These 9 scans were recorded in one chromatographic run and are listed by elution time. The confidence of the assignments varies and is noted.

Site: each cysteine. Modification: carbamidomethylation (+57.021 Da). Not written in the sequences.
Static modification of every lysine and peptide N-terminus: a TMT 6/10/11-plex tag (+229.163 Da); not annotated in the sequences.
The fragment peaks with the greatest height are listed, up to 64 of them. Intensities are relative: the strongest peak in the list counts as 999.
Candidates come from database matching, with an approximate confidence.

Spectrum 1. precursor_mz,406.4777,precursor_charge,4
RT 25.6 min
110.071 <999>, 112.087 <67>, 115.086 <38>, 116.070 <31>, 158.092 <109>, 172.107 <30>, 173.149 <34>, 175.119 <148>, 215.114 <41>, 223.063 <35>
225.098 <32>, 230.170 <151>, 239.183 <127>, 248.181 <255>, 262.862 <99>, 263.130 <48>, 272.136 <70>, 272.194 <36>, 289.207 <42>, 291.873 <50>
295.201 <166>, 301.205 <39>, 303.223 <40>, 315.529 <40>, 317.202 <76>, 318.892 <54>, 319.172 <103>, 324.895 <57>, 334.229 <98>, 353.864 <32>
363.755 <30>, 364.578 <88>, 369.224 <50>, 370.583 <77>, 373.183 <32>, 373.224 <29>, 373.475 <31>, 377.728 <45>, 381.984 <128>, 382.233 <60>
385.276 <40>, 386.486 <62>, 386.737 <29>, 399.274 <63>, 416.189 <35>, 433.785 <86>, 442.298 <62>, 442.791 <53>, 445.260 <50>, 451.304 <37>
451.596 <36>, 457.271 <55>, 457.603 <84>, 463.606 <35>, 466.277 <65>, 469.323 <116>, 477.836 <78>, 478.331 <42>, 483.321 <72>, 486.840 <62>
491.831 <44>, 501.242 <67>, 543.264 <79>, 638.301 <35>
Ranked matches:
* RKAS[Phospho]VHSSGR, 98%
Modifications: phosphorylation on S4 | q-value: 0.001 | Taxon: Homo sapiens
Fragment annotation:
H immonium	110.07
R-NH3 immonium	112.09
y1-NH3+	158.09
y1+	175.12
y2-NH3+	215.11
cleaved tag	230.17
y5-H2O++	263.13
y5++	272.14
b3+++	272.19
y3+	319.17
b2-NH3++	363.76
precursor-H3PO4++++	381.98
precursor-H3PO4++++ 13C	382.23
b3-NH3++	399.27
b4-H3PO4++	442.30
b5-H3PO4++	491.83
y5+	543.26

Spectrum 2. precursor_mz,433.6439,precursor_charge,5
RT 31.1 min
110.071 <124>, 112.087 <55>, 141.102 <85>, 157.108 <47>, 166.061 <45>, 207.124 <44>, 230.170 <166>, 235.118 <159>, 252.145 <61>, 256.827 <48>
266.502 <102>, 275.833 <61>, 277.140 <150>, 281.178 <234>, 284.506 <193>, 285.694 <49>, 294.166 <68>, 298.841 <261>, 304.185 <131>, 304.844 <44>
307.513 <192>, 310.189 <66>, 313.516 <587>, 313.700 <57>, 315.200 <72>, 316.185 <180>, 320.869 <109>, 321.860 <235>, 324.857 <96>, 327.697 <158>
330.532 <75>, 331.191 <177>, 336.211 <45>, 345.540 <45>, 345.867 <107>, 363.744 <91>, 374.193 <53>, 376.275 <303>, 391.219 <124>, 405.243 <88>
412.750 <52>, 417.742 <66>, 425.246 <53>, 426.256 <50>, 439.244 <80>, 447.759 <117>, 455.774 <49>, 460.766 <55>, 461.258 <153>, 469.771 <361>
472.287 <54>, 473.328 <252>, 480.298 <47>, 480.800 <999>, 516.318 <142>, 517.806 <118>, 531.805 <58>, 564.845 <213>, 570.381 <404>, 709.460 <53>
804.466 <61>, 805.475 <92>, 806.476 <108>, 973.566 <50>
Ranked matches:
* RERPTS[Phospho]PAPHRPPK, 80%
* RERPT[Phospho]SPAPHRPPK, 15%
The fragments leave the site open.
Taxon: Homo sapiens
Fragment annotation (best match):
H immonium	110.07
R-NH3 immonium	112.09
cleaved tag	230.17
b4+++	256.83
y3++	285.69
y6+++	320.87
b3-NH3++	327.70
b3++	336.21
y4++	363.74
y1+	376.28
int(PHR)	391.22
b5-H2O++	426.26
b6-H3PO4++	469.77
y6-NH3++	472.29
y2+	473.33
y6++	480.80
y7++	516.32
y8++	564.85
y3+	570.38
y4-NH3+	709.46

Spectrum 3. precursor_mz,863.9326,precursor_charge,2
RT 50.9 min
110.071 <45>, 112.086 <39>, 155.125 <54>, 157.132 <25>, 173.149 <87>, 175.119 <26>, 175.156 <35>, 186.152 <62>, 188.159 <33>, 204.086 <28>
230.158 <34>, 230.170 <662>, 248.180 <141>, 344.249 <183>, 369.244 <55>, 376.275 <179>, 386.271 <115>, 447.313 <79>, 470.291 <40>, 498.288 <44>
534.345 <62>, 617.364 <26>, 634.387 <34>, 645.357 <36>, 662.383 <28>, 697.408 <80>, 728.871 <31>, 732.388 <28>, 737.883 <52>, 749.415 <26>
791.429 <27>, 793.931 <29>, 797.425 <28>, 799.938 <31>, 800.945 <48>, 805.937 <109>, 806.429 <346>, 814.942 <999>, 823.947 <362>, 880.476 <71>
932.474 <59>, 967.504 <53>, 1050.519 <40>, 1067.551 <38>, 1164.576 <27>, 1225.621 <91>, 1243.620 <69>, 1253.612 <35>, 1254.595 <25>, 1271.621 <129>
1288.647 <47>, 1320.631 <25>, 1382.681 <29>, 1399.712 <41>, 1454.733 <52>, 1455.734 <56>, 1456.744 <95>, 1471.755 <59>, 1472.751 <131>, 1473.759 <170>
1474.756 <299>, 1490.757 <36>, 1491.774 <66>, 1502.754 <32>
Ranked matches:
* REFSGGS[Phospho]YSAK, 99%
Modifications: phosphorylation on S7 | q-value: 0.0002 | Taxon: Homo sapiens
Fragment annotation:
R-NH3 immonium	112.09
cleaved tag	230.17
y1+	376.28
b1+	386.27
y2+	447.31
b2-NH3+	498.29
y3+	534.35
a3+	634.39
b3-NH3+	645.36
b3+	662.38
y4+	697.41
b4-NH3+	732.39
b4+	749.42
b5+	806.43
precursor-H3PO4++	814.94
y7-H3PO4+	880.48
b7-H3PO4+	932.47
y8-H3PO4+	967.50
y10-H3PO4+	1243.62
b10-H3PO4+	1253.61

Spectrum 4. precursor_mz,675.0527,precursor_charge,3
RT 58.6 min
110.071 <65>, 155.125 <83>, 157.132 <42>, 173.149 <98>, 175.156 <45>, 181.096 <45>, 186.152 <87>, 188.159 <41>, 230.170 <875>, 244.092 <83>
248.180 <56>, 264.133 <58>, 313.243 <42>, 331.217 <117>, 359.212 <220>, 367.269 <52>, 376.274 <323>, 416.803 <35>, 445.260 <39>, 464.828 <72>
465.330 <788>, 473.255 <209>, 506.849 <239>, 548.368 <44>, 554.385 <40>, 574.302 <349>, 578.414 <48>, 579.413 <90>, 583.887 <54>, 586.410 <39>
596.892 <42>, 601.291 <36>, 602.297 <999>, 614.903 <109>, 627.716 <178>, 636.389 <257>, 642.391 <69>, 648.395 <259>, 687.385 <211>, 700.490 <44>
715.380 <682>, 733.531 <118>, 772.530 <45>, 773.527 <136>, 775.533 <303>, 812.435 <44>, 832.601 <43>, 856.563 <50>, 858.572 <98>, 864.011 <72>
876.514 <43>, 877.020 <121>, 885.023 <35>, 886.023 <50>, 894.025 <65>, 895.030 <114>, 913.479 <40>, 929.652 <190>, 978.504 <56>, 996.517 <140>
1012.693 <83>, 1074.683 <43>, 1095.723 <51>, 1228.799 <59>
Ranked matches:
* ENELPTT[Phospho]PVKK, 99%
Modifications: phosphorylation on T7 | Taxon: Homo sapiens
Fragment annotation:
cleaved tag	230.17
int(NE)	244.09
a1+	331.22
b1+	359.21
y2++	367.27
y1+	376.27
y3++	416.80
a2+	445.26
y4++	465.33
b2+	473.26
y5-H3PO4++	506.85
int(PVK)	554.39
a3+	574.30
b3+	602.30
precursor-H3PO4+++	642.39
a4+	687.39
b4+	715.38
y2+	733.53
b5+	812.44
y3+	832.60
b6+	913.48
y4+	929.65
b7-H3PO4+	996.52
y5-H3PO4+	1012.69

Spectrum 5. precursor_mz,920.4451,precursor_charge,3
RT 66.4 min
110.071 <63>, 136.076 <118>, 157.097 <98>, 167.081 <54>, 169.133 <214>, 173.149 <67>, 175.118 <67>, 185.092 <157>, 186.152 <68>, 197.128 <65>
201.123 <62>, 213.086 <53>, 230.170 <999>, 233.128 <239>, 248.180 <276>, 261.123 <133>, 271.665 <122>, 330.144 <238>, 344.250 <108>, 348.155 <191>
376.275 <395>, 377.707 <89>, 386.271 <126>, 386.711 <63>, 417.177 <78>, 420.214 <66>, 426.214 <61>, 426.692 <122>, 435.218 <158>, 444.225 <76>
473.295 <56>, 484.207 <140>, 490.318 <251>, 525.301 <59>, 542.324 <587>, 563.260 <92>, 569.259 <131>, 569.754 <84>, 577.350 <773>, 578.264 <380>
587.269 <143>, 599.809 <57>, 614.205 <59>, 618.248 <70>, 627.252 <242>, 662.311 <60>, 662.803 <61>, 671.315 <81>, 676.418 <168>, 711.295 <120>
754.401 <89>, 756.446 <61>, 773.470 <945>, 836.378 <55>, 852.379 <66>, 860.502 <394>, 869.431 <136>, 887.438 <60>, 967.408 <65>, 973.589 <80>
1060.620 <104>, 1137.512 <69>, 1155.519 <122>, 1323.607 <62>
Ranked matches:
* RSS[Phospho]PDDGNDVSPYSLSPVSNK, 75%
* RS[Phospho]SPDDGNDVSPYSLSPVSNK, 25%
The fragments leave the site open.
Taxon: Homo sapiens
Fragment annotation (best match):
Y immonium	136.08
int(SP-CO)	157.10
int(SP-H2O)	167.08
int(PV-CO)	169.13
int(SP)	185.09
int(PV)	197.13
int(SL)	201.12
int(PD)	213.09
cleaved tag	230.17
int(PY-CO)	233.13
int(PY)	261.12
b3-H3PO4++	271.67
int(SPY-H2O)	330.14
int(SPY)	348.16
y1+	376.28
b5-H3PO4++	377.71
b1+	386.27
b5++	426.69
b6-H3PO4++	435.22
b6++	484.21
y2+	490.32
b3-H3PO4+	542.32
y3+	577.35
b9-H3PO4++	578.26
int(PDDGND)	614.21
b9-H2O++	618.25
b9++	627.25
b11-H3PO4++	671.32
y4+	676.42
b11-H2O++	711.30
b5-H3PO4+	754.40
y5-NH3+	756.45
y5+	773.47
b5+	852.38
y6+	860.50
b6-H3PO4+	869.43
b6+	967.41
y7+	973.59
y8+	1060.62
b9-H3PO4+	1155.52

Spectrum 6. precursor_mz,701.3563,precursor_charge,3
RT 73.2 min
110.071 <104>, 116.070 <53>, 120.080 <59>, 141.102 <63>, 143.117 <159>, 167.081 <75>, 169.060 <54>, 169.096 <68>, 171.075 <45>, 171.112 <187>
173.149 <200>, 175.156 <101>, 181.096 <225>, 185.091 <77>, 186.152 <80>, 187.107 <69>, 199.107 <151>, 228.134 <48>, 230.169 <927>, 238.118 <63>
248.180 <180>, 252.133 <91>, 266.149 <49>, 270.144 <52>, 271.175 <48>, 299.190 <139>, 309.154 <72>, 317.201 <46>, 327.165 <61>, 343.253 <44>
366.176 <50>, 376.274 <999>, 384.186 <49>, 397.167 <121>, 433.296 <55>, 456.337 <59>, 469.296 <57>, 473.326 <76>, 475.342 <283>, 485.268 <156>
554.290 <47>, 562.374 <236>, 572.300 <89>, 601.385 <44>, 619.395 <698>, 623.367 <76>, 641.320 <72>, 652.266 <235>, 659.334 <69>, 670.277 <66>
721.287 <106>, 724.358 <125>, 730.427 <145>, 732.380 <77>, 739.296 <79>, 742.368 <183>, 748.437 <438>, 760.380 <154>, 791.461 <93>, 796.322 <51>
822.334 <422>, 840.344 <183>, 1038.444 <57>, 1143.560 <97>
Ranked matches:
* S[Phospho]WSSTPTAGGIEGSVK, 95%
Modifications: phosphorylation on S1 | Taxon: Homo sapiens
Fragment annotation:
int(GI-CO)	143.12
int(SV-H2O)	169.10
int(GI)	171.11
int(TP-H2O)	181.10
int(SV)	187.11
int(TP)	199.11
int(GGI)	228.13
cleaved tag	230.17
int(PTA-H2O)	252.13
int(PTA)	270.14
int(PTAG)	327.17
y1+	376.27
int(PTAGG)	384.19
b1+	397.17
y2+	475.34
b2-H3PO4+	485.27
y3+	562.37
b3-H3PO4+	572.30
y4-H2O+	601.39
y4+	619.40
b3-H2O+	652.27
b4-H3PO4+	659.33
b3+	670.28
y5-H2O+	730.43
b4-H2O+	739.30
y5+	748.44
b5-H3PO4+	760.38
b5-H2O+	840.34
b7-H2O+	1038.44
b10-H3PO4+	1143.56

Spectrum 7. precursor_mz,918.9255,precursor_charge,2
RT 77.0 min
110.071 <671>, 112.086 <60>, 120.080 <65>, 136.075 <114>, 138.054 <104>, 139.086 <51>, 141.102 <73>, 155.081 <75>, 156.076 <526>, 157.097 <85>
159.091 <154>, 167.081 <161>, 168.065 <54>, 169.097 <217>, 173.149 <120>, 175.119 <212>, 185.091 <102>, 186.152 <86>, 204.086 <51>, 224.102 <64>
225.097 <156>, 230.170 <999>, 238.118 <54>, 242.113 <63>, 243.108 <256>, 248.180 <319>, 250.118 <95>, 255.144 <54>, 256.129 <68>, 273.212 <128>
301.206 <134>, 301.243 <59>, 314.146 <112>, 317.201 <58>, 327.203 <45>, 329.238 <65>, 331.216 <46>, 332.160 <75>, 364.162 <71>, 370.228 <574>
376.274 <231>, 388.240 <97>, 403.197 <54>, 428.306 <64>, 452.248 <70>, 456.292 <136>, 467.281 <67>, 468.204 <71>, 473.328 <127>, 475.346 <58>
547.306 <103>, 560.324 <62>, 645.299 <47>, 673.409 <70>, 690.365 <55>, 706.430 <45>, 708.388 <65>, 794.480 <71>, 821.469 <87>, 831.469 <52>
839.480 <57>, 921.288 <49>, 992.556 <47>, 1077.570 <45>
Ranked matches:
* AS[Phospho]PPSGLWSPAYASH, 90%
* ASPPSGLWS[Phospho]PAYASH, 5%
The fragments leave the site open.
Modifications: phosphorylation on S2 | Taxon: Homo sapiens
Fragment annotation (best match):
H immonium	110.07
Y immonium	136.08
y1+	156.08
W immonium	159.09
int(PSG-H2O)	224.10
y2-H2O+	225.10
cleaved tag	230.17
int(SPA-H2O)	238.12
int(PSG)	242.11
y2+	243.11
int(SPA)	256.13
a1+	273.21
b1+	301.21
y3+	314.15
int(PAY)	332.16
b2-H3PO4+	370.23
int(PAYA)	403.20
int(PPSGL)	452.25
b3-H3PO4+	467.28
b2+	468.20
y6+	645.30
b6-H3PO4+	708.39
b7-H3PO4+	821.47

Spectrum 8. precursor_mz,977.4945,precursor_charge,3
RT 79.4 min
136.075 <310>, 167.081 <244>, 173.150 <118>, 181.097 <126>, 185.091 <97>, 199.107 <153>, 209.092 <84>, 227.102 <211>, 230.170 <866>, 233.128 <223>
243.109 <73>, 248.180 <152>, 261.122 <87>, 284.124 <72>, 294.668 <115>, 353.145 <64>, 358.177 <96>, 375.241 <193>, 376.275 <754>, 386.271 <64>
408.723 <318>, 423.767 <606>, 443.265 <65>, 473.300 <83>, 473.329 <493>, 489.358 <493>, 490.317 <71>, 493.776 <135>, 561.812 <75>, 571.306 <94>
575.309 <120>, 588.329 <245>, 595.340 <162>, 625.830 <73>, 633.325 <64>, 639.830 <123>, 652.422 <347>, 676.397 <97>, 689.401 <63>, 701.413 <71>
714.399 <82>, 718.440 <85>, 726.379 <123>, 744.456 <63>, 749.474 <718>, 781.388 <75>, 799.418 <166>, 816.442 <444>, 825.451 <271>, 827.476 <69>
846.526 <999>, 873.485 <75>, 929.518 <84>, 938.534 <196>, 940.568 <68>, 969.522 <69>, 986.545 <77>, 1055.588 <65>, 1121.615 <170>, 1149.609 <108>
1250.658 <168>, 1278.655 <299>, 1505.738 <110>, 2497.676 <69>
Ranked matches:
* RSDLDLGYEPEGSASPT[Phospho]PPYLK, 70%
* RSDLDLGYEPEGSAS[Phospho]PTPPYLK, 25%
* RSDLDLGYEPEGS[Phospho]ASPTPPYLK, 5%
The fragments leave the site open.
Taxon: Homo sapiens
Fragment annotation (best match):
Y immonium	136.08
int(SP-H2O)	167.08
int(SP)	185.09
int(EP-CO)	199.11
int(EP-H2O)	209.09
int(EP)	227.10
cleaved tag	230.17
int(PY-CO)	233.13
int(PY)	261.12
int(PEG)	284.12
b3++	294.67
int(PPY)	358.18
y4++	375.24
y1+	376.28
b1+	386.27
b5++	408.72
y5++	423.77
b2+	473.30
y2+	489.36
b7++	493.78
b3-NH3+	571.31
b8++	575.31
b3+	588.33
y9-NH3++	633.33
b9++	639.83
y3+	652.42
b4+	701.41
y4+	749.47
b12++	781.39
b5-NH3+	799.42
b5+	816.44
y5+	846.53
b6+	929.52
b7-NH3+	969.52
b7+	986.55
a8+	1121.62
b8+	1149.61
a9+	1250.66
b9+	1278.66

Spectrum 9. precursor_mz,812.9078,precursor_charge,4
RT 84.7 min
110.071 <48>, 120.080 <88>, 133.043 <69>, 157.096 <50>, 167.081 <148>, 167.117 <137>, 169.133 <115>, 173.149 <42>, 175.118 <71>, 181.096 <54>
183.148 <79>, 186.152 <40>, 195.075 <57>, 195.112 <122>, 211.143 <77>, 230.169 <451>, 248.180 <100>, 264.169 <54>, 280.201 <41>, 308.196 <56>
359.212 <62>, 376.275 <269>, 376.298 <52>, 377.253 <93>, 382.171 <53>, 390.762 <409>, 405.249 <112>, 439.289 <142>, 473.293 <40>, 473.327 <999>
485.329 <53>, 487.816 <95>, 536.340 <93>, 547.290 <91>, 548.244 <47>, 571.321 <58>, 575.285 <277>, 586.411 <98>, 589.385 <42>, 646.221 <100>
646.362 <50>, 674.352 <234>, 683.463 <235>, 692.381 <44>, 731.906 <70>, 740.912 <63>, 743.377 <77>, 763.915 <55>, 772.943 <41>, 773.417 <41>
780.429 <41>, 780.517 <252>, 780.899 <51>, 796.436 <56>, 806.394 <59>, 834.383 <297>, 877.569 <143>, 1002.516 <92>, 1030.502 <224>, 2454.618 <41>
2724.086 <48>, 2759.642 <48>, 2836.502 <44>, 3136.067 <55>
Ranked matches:
* ESEVCPVPTNS[Phospho]PS[Phospho]PPPLPPPPPLPK, 75%
* ESEVCPVPT[Phospho]NS[Phospho]PSPPPLPPPPPLPK, 15%
* ESEVCPVPT[Phospho]NSPS[Phospho]PPPLPPPPPLPK, 10%
The fragments leave the site open.
Taxon: Homo sapiens
Fragment annotation (best match):
C(cam) immonium	133.04
int(PP-CO)	167.12
int(PL-CO)	183.15
int(PP)	195.11
int(PL)	211.14
cleaved tag	230.17
int(PPL)	308.20
b1+	359.21
y1+	376.28
y5++	390.76
int(PPPL)	405.25
y6++	439.29
y2+	473.33
y7++	487.82
y8++	536.34
a3+	547.29
b3+	575.29
y3+	586.41
a4+	646.36
b4+	674.35
y4+	683.46
y5+	780.52
a5+	806.39
b5+	834.38
y6+	877.57
a7+	1002.52
b7+	1030.50

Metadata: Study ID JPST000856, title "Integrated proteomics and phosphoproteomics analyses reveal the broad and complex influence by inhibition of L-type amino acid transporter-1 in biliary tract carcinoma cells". Organism: Homo sapiens. Sample conditions: strain: HuCCT1; material: biliary tract cancer cells; extract: IMAC phosphopeptide enrichment. The proteins underwent trypsin digestion. The peptides were measured on Q Exactive.